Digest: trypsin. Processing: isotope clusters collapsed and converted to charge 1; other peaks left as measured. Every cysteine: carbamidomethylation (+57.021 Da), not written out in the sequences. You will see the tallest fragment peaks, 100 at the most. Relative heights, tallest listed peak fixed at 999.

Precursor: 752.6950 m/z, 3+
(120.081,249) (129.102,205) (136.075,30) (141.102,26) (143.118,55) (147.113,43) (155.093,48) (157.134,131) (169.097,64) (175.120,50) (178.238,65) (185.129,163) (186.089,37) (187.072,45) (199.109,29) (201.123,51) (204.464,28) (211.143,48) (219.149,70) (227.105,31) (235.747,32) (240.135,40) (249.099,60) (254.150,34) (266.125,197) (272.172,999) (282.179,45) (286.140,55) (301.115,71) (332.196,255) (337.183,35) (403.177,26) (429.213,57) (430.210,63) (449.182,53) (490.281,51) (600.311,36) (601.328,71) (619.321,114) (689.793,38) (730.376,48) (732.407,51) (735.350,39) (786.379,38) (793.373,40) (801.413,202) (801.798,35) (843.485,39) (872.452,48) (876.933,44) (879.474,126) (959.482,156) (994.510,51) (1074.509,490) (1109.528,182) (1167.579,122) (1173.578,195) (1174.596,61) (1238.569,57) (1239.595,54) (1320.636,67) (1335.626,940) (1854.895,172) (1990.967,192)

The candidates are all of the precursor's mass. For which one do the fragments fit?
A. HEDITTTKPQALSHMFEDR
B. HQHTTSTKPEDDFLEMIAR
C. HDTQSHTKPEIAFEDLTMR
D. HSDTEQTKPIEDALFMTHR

The answer is B, HQHTTSTKPEDDFLEMIAR. Matched b and y ions: 1 for A, 14 for B, 1 for C and 1 for D.

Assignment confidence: 99%
Identified fragments:
1335.626	y11
120.081	Imm-F
266.125	b2
1990.967	y17
1109.528	y9
879.474	y7
619.321	y5
249.099	b2-17
1238.569	y10
994.510	y8
490.281	y4
732.407	y6
175.120	y1
876.933	y15^2
793.373	b7
403.177	b3